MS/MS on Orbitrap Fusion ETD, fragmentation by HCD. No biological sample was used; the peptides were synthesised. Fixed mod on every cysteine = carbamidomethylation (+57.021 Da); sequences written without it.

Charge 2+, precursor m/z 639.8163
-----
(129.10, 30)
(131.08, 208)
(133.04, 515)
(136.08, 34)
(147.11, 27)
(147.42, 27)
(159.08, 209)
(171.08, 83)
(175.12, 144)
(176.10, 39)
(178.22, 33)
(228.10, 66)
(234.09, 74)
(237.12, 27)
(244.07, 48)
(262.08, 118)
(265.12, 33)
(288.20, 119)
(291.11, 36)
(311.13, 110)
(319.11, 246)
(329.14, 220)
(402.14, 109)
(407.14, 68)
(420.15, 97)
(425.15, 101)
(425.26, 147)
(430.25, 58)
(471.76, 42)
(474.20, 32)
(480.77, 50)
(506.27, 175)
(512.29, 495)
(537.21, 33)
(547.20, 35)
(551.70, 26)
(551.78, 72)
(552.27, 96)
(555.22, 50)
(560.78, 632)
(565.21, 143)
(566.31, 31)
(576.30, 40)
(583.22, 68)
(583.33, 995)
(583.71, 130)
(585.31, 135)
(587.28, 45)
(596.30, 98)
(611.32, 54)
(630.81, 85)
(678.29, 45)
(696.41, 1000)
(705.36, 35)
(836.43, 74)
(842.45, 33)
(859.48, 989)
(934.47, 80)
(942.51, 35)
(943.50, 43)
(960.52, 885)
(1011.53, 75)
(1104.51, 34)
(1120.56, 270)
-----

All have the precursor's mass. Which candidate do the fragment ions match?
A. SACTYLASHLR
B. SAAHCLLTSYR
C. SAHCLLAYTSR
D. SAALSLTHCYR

Final answer: A, SACTYLASHLR. Matched b and y ions per candidate: 18 for A, 6 for B, 6 for C and 7 for D.

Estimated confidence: secure, 99%
Ion assignments:
  131.08 a2
  133.04 imm. C(cam)
  136.08 imm. Y
  159.08 b2
  175.12 y1
  234.09 int. CT-CO
  237.12 int. TY-CO
  244.07 int. CT-H2O
  262.08 int. CT
  265.12 int. TY
  288.20 y2
  291.11 a3
  319.11 b3
  402.14 b4-H2O
  407.14 int. CTY-H2O
  420.15 b4
  425.15 int. CTY
  425.26 y3
  430.25 y7(2+)
  471.76 y8-H2O(2+)
  480.77 y8(2+)
  512.29 y4
  555.22 a5
  560.78 y9(2+)
  565.21 b5-H2O
  566.31 y5-NH3
  583.22 b5
  583.33 y5
  596.30 y10(2+)
  630.81 p-H2O(2+)
  678.29 b6-H2O
  696.41 y6
  842.45 y7-NH3
  859.48 y7
  942.51 y8-H2O
  943.50 y8-NH3
  960.52 y8
  1104.51 b10
  1120.56 y9